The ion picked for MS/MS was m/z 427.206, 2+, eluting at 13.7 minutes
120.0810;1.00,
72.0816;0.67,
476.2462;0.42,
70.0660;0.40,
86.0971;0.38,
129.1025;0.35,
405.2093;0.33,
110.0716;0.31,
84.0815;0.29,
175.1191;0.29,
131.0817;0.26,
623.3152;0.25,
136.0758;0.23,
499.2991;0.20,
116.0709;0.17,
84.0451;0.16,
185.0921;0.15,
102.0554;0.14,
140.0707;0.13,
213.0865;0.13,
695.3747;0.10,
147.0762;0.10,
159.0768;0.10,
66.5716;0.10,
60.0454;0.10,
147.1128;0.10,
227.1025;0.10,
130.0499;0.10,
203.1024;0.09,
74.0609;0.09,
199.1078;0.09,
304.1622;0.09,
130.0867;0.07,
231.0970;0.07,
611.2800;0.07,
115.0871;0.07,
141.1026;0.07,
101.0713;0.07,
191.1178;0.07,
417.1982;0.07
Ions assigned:
175.1191 → y1 +R
304.1622 → y2 +E
405.2093 → y3 +T
476.2462 → y4 +A
623.3152 → y5 +F
231.0970 → b2 +ET
213.0865 → b2-H2O
102.0554 → a1
203.1024 → a2
74.0609 → Imm-T
84.0451 → Imm-E-H2O
120.0810 → Imm-F
Peptide: ETFATER
ID confidence: confident, 99%
Formula: C36H56N10O14
Monoisotopic mass: 852.3977 Da
Explained intensity: 39%
Bond coverage: 5 of 6
Protein match: Non-ribosomal peptide synthase (MXAN_4414, Q1D438)
Location: 3143-3149
Protein's organism: Myxococcus xanthus
Measured neutral mass: 852.397 Da
Order taken from the database: E1-T2

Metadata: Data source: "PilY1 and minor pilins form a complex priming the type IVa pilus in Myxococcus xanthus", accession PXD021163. The biological source of the sample is Myxococcus xanthus DK 1622. The sample: strain: DK1622 derivative. Proteins were cut into peptides with trypsin. Instrument used: Q Exactive.